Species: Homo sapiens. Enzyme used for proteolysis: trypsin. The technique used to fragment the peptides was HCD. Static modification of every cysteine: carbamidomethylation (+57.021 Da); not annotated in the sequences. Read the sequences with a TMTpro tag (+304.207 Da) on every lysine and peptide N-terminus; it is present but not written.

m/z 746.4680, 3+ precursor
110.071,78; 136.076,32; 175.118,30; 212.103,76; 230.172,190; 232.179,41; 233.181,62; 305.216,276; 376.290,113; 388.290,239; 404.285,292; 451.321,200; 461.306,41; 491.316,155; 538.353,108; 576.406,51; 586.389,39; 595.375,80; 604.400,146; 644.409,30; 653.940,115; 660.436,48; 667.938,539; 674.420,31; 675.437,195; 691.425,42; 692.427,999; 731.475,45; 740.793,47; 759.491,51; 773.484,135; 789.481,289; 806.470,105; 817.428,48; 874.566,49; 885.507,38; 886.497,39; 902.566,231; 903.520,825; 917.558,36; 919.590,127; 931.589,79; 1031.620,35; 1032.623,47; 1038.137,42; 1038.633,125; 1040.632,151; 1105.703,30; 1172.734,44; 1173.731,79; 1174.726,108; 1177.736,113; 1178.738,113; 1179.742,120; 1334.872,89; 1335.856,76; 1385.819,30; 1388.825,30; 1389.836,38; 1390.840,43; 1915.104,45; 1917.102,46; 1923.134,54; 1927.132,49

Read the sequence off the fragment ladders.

Precursor m/z = 746.4680, charge = 3+, neutral mass = 2236.382 Da.

y ions read from the C-terminal end; the starting point is water plus a proton (19.018):
y1 451.321: +432.303 = K(+304.21)
y2 538.353: +87.032 = S
y3 595.375: +57.022 = G
y4 692.427: +97.052 = P
y5 806.470: +114.043 = N
y6 903.520: +97.050 = P
From the final y ion to the whole peptide (MH+): 1333.87 = a gap, not read here

b ions, from the N-terminus, starting at a proton (1.007):
b1 404.285: +403.278 = V with the terminal +304.21
b2 491.316: +87.031 = S
b3 604.400: +113.084 = L/I
b4 675.437: +71.037 = A
b5 789.481: +114.044 = N
b6 902.566: +113.085 = L/I
b7 1334.872: +432.306 = K(+304.21)

The matching sequence is VSLANLKPNPGSK, which has a calculated mass of 2236.372 Da. Note that the steps do not separate L from I.

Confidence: 0.99
Fragment matches: 451.321 is y(1); 538.353 is y(2); 595.375 is y(3); 692.427 is y(4); 806.470 is y(5); 903.520 is y(6); 917.558 is y(12)^2; 404.285 is b(1); 491.316 is b(2); 604.400 is b(3); 675.437 is b(4); 789.481 is b(5); 902.566 is b(6); 1334.872 is b(7); 667.938 is b(7)^2; 773.484 is b(9)^2; 674.420 is y(4)-H2O; 885.507 is y(6)-H2O; 886.497 is y(6)-NH3; 586.389 is b(3)-H2O; 376.290 is a(1); 576.406 is a(3); 874.566 is a(6); 740.793 is parent-NH3^3; 212.103 is int. PN; 644.409 is int. KPN; 660.436 is int. NLK; 731.475 is int. ANLK; 305.216 is whole tag